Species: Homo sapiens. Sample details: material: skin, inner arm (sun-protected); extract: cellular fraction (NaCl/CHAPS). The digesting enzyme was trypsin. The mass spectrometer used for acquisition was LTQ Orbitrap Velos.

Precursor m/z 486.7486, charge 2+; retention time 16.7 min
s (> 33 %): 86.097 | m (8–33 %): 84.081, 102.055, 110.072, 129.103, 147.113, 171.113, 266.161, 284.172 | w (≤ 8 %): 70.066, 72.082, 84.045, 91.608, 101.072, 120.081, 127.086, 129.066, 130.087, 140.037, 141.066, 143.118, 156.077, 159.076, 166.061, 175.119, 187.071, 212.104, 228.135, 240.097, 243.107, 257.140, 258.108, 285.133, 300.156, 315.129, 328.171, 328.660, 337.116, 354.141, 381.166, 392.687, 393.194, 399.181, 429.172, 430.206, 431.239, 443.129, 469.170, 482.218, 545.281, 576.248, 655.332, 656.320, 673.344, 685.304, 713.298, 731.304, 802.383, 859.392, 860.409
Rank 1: LGEQNFHK
Probability correct: 0.99
Molecular formula: C43H65N13O13 | Explained intensity: 84% | Cleavages seen: 7 of 7 | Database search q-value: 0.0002 | Measured neutral mass: 971.483 Da
Peaks accounted for: [(147.113, "y(1)"), (284.172, "y(2)"), (431.239, "y(3)"), (545.281, "y(4)"), (673.344, "y(5)"), (802.383, "y(6)"), (430.206, "y(7)^2+"), (171.113, "b(2)"), (300.156, "b(3)"), (129.103, "y(1)-H2O"), (130.087, "y(1)-NH3"), (266.161, "y(2)-H2O"), (656.320, "y(5)-NH3"), (328.660, "y(5)-NH3^2+"), (392.687, "y(6)-H2O^2+"), (143.118, "a(2)"), (159.076, "GE-CO internal"), (187.071, "GE internal"), (240.097, "EQ-H2O internal"), (243.107, "QN internal"), (257.140, "FH-CO internal"), (258.108, "EQ internal"), (285.133, "FH internal"), (315.129, "GEQ internal"), (429.172, "GEQN internal"), (84.045, "E-H2O immonium"), (84.081, "K-NH3 immonium"), (86.097, "L/I immonium"), (101.072, "Q immonium"), (102.055, "E immonium"), (110.072, "H immonium"), (120.081, "F immonium")]